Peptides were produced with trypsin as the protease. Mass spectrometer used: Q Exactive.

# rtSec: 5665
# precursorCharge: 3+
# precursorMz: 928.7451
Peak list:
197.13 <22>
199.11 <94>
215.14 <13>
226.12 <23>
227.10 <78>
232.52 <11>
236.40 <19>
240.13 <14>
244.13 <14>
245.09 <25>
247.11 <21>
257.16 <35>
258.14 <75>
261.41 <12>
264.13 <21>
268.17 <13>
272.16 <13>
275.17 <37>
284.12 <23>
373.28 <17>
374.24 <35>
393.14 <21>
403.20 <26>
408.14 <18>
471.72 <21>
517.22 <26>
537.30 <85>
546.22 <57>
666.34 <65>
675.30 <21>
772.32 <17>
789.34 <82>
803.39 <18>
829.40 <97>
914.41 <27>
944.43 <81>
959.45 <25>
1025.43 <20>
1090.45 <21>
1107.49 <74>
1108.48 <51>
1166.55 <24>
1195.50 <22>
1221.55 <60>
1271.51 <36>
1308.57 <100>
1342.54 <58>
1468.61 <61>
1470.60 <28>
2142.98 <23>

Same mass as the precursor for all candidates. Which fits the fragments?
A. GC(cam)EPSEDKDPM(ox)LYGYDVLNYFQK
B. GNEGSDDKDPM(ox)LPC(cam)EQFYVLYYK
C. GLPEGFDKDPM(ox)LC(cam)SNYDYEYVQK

C
Count the b and y ions that match: 1 for A, 0 for B and 12 for C.

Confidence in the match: near certain, 99%
Fragment annotation: int. PE-CO = 199.11; int. PE = 227.10; int. DK = 244.13; int. PM(ox) = 245.09; y2-H2O+ = 257.16; y2-NH3+ = 258.14; b3+ = 268.17; y2+ = 275.17; int. PEG = 284.12; y3+ = 374.24; int. NYD = 393.14; int. DYE = 408.14; y4+ = 537.30; int. PEGFD = 546.22; y5+ = 666.34; y6+ = 829.40; y7+ = 944.43; b9+ = 959.45; y8-NH3+ = 1090.45; y8+ = 1107.49; y9+ = 1221.55; y10+ = 1308.57; y11+ = 1468.61